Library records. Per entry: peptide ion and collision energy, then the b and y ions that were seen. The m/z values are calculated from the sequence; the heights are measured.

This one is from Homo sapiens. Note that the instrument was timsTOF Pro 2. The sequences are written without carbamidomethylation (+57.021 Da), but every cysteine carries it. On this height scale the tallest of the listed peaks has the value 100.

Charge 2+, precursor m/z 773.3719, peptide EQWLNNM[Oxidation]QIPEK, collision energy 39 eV
373.208 78.0 y3
444.188 100.0 b3
486.292 57.9 y4
557.272 58.5 b4
761.386 59.8 y6
875.429 30.2 y7
989.472 25.1 y8
1102.556 62.9 y9
1288.635 12.6 y10

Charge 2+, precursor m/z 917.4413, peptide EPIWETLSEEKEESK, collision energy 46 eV
340.187 38.9 b3
363.187 66.4 y3
492.230 62.0 y4
526.266 48.1 b4
620.325 61.5 y5
655.309 100.0 b5
749.368 53.9 y6
756.356 5.3 b6
878.410 29.8 y7
956.472 23.1 b8
965.442 29.8 y8
1078.526 89.0 y9
1179.574 62.5 y10
1308.617 37.0 y11
1342.652 21.6 b11
1494.696 20.2 y12

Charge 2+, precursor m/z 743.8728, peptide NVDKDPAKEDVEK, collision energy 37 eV
375.224 100.0 y3
490.251 100.0 y4
572.267 88.7 b5
915.478 73.7 y8
997.495 27.1 b9
1030.505 57.1 y9
1112.522 78.2 b10
1158.600 17.3 y10
1211.590 27.1 b11

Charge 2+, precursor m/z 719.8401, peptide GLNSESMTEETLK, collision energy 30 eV
260.197 50.2 y2
285.156 51.2 b3
361.245 39.5 y3
372.188 51.6 b4
490.287 21.7 y4
501.230 50.2 b5
588.262 39.9 b6
619.330 38.8 y5
719.303 43.7 b7
720.377 50.9 y6
820.351 22.3 b8
851.418 72.9 y7
938.450 100.0 y8
949.393 54.6 b9
1067.493 76.3 y9
1078.436 16.5 b10
1154.525 54.0 y10
1179.483 36.8 b11
1268.568 27.8 y11